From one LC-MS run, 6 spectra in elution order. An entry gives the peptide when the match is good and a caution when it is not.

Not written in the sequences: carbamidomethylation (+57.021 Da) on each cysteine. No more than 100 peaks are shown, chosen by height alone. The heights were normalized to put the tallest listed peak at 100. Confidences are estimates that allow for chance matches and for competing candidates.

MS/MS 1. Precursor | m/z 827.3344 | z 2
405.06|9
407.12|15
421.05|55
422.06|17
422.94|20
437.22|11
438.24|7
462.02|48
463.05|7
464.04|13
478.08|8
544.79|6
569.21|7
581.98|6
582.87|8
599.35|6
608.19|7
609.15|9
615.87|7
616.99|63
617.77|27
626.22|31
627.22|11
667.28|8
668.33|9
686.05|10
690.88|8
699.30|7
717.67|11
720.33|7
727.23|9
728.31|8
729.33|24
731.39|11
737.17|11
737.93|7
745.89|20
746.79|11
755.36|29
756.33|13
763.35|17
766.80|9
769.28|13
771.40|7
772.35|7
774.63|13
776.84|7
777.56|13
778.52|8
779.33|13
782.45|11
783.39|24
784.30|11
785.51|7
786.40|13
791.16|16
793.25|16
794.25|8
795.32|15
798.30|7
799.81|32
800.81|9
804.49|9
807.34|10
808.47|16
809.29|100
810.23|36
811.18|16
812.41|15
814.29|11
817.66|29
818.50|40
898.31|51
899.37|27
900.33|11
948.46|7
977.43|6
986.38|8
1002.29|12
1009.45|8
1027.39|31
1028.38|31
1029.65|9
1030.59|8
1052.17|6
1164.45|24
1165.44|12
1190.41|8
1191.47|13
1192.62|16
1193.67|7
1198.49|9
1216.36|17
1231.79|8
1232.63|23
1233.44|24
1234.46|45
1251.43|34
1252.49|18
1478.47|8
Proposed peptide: SGQESHEACTEFDR picked at isotope +1 (prob. 99%)
Modified residues: only the fixed ones
Share of listed intensity explained: 38%
Neutral mass: 1652.654 Da (M+1 peak)
Peak assignments: y3 (437.22) | y5 (667.28) | y7 (898.31) | y8 (1027.39) | y9 (1164.45) | y9++ (582.87) | y10 (1251.43) | y11++ (690.88) | y13++ (783.39) | b6 (626.22) | b7 (755.36) | b9 (986.38) | b11 (1216.36) | b13 (1478.47) | y8-H2O (1009.45) | y10-H2O (1233.44) | y10-NH3 (1234.46) | b6-H2O (608.19) | b6-NH3 (609.15) | b7-H2O (737.17) | b11-H2O (1198.49) | a7 (727.23) | a8 (798.30) | b8-NH3 or y6-H2O (809.29) | p-H2O++ (817.66) | b6 isotope (627.22) | b7 isotope (756.33) | y7 isotope (899.37) | y9 isotope (1165.44) | y10 isotope (1252.49)

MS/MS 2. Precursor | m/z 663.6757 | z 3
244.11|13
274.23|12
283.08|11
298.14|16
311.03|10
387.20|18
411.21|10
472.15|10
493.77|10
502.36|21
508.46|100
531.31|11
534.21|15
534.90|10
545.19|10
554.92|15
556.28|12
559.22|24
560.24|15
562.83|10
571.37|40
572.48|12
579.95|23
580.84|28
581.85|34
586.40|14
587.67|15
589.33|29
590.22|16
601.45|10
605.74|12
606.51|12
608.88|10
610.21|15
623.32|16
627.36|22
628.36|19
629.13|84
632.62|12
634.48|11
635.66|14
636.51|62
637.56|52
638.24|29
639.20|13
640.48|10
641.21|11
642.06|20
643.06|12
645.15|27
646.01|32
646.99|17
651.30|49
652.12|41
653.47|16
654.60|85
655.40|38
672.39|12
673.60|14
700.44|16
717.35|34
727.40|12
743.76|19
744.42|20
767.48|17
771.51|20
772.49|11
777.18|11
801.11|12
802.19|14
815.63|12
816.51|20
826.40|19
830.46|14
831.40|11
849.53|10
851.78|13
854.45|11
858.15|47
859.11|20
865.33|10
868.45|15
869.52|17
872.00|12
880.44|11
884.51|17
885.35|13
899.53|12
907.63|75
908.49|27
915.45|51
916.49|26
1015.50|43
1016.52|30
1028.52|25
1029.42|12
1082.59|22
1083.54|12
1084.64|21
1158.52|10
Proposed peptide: QLQDLEVTCALQSDLVR picked at isotope +1 (prob. 90%)
Modified residues: only the fixed ones
Share of listed intensity explained: 20%
Neutral mass: 1988.005 Da (M+1 peak)
Peak assignments: y2 (274.23) | y3 (387.20) | y4 (502.36) | y5 (589.33) | y6 (717.35) | y7 (830.46) | y9++ (531.31) | y10++ (581.85) | b6 (727.40) | b7 (826.40) | b10 (1158.52) | b10++ (579.95) | b11++ (636.51) | b15++ (858.15) | b16++ (907.63) | b12++ or y6-NH3 (700.44)

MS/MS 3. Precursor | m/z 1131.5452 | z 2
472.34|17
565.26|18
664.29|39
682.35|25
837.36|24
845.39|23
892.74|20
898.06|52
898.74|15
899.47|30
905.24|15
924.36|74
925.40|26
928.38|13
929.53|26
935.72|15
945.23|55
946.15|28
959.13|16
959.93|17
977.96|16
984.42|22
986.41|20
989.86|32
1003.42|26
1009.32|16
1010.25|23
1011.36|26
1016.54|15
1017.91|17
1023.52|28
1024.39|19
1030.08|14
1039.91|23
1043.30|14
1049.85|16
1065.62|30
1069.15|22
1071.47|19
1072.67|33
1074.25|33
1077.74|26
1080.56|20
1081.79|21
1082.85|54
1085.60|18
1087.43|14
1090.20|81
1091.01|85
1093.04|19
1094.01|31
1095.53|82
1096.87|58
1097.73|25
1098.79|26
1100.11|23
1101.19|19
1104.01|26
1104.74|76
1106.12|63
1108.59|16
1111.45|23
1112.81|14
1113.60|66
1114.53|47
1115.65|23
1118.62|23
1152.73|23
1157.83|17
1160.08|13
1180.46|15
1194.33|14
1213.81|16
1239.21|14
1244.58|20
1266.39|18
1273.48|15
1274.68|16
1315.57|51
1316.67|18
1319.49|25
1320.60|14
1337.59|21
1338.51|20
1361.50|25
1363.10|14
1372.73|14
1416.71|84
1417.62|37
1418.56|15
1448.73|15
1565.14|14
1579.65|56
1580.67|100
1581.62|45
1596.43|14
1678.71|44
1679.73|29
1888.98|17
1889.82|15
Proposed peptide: ENEPIVYTYEVSFVESDIK picked at isotope +1 (prob. 99%)
Modified residues: none
Share of listed intensity explained: 27%
Neutral mass: 2261.076 Da (M+1 peak)
Peak assignments: y7 (837.36) | y8 (924.36) | y9 (1023.52) | y11 (1315.57) | y12 (1416.71) | y13 (1579.65) | y14 (1678.71) | y16 (1888.98) | y16++ (945.23) | b6 (682.35) | b7 (845.39) | b11 (1337.59) | b5-H2O (565.26) | b6-H2O (664.29) | b8-H2O (928.38) | b11-H2O (1319.49) | y8 isotope (925.40) | y9 isotope (1024.39) | y11 isotope (1316.67) | b11-H2O isotope (1320.60) | b11 isotope (1338.51) | y12 isotope (1417.62) | y14 isotope (1679.73) | y16 isotope (1889.82)

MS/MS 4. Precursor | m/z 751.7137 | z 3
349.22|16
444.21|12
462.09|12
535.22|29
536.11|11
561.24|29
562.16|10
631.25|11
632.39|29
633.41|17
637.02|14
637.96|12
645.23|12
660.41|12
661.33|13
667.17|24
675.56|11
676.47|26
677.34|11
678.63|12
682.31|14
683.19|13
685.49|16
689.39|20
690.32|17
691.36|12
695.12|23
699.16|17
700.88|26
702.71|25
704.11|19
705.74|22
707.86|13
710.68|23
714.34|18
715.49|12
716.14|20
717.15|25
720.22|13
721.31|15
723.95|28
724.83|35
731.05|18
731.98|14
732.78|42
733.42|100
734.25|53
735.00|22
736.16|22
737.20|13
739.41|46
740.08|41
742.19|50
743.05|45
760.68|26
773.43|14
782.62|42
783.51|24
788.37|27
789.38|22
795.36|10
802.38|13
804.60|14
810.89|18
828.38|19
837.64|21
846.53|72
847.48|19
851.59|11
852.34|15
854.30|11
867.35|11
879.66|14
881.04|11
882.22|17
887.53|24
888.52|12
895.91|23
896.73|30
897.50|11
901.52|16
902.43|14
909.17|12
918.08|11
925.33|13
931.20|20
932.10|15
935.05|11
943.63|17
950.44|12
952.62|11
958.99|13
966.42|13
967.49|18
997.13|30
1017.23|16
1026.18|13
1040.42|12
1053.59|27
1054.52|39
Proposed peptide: SNFLVQVLDDSDDATTSALIK picked at isotope +1 (prob. 99%)
Modified residues: none
Share of listed intensity explained: 32%
Neutral mass: 2252.119 Da (M+1 peak)
Peak assignments: y6 (632.39) | y7 (733.42) | y8 (804.60) | y13++ (676.47) | y14++ (732.78) | y15++ (782.62) | y16++ (846.53) | y18++ (952.62) | y19++ (1026.18) | b3 (349.22) | b4 (462.09) | b6 (689.39) | b7 (788.37) | b8 (901.52) | b13++ (724.83) | b15++ (810.89) | b19++ (997.13) | b20++ (1053.59) | y4 or b4-H2O (444.21) | b5 or y11++ (561.24) | y17++ or b17-H2O++ (895.91) | y7 isotope (734.25)

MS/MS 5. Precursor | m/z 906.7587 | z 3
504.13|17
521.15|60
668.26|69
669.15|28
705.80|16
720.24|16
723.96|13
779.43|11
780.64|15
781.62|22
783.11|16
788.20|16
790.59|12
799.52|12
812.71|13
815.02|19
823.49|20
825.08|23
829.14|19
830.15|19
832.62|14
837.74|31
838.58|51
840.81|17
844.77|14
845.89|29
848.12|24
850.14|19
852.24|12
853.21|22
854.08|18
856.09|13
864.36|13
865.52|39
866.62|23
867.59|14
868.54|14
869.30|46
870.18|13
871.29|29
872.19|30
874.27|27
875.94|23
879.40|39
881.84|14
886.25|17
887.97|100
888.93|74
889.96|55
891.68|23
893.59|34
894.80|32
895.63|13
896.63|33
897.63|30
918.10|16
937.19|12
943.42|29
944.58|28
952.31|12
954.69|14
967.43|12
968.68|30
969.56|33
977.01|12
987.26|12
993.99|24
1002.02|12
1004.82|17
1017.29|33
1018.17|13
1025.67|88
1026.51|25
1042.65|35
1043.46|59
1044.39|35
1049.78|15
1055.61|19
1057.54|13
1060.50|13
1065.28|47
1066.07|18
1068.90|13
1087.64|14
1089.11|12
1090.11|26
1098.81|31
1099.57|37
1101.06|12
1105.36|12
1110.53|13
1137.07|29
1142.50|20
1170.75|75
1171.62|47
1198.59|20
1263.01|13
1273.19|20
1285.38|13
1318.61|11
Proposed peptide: TYLPNPEQVQFEEVFDLFCEGR picked at isotope +1 (prob. 98%)
Modified residues: only the fixed ones
Share of listed intensity explained: 31%
Neutral mass: 2717.254 Da (M+1 peak)
Peak assignments: y4 (521.15) | y5 (668.26) | y6 (781.62) | y7 (896.63) | y8 (1043.46) | y9 (1142.50) | y13++ (838.58) | y14++ (887.97) | y15++ (952.31) | y17++ (1065.28) | b8 (943.42) | b9 (1042.65) | b12++ (723.96) | b17++ (1025.67) | y19++ or b10 (1170.75) | y5 isotope (669.15) | y8 isotope (1044.39)

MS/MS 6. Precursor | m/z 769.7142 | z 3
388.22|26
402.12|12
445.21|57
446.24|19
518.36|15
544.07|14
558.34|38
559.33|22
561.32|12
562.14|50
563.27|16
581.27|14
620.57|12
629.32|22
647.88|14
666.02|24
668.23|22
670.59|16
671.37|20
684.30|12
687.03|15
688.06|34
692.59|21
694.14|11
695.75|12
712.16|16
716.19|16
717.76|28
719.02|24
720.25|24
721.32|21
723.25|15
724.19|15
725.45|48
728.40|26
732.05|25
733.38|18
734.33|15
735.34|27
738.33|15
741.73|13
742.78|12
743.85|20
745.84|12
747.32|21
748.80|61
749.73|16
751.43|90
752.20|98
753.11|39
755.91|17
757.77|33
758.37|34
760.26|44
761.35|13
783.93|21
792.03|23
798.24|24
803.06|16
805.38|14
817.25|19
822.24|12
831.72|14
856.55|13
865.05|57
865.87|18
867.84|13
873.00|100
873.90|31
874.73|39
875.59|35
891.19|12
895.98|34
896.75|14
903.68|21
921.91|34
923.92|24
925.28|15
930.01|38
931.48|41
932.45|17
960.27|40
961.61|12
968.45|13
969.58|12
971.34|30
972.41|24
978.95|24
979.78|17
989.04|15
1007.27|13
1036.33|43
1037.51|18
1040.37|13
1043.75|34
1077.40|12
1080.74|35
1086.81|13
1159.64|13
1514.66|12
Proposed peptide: GYEVIYM[+15.9949]VDAIDEYAIGQLK picked at isotope +1 (prob. 80%) or GYEVLYM[+15.9949]VDAIDEYAIGQLK picked at isotope +1 (prob. 20%)
Leucine and isoleucine cannot be told apart here.
Neutral mass: 2306.121 Da (M+1 peak)
Peak assignments (best match): y3 (388.22) | y4 (445.21) | y5 (558.34) | y6 (629.32) | y9 (1036.33) | y12++ (668.23) | y13++ (717.76) | y15++ (873.00) | y17++ (978.95) | y18++ (1043.75) | b5 (562.14) | b6 (725.45) | b8 (971.34) | b13 (1514.66) | b13++ (757.77) | b15++ (874.73) | b16++ (931.48) | b17++ (960.27) | b19++ (1080.74) | b13-H2O++ (748.80) | y4 isotope (446.24) | b5 isotope (563.27) | b8 isotope (972.41) | y9 isotope (1037.51)

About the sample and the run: The protease here was trypsin. Fragmentation was done with CID. Fragments were measured at unit resolution, so match them within 0.5 m/z.